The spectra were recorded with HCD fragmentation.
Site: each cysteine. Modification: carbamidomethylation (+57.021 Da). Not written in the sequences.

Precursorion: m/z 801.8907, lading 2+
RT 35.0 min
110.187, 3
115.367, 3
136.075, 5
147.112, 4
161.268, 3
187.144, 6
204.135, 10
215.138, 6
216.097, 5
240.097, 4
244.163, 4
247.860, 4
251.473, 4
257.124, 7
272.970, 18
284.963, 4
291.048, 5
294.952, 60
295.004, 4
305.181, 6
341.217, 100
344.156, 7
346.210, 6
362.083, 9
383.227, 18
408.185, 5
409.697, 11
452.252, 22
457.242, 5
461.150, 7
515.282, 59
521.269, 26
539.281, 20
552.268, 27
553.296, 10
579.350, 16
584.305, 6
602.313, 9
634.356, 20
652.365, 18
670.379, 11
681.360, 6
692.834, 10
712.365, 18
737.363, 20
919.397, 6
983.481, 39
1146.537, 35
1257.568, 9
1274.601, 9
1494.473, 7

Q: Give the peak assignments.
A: 983.481 -> y9 | 1146.537 -> y10 | 452.252 -> y4 | 204.135 -> y2 | 692.834 -> y12-H2O^2 | 553.296 -> y5 | 1274.601 -> y11 | 1257.568 -> y11-NH3 | 344.156 -> int SQQ | 305.181 -> y3 | 681.360 -> y6 | 136.075 -> immonium Y | 457.242 -> b4 | 147.112 -> y1

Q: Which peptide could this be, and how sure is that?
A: ISQQYSNTQTFTGK
Match probability: 99%

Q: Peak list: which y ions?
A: y1, y2, y3, y4, y5, y6, y9, y10 and y11.

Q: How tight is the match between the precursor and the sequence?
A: Compared with the calculated m/z (801.8916), the error amounts to -1.1 ppm.

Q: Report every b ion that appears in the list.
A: b4.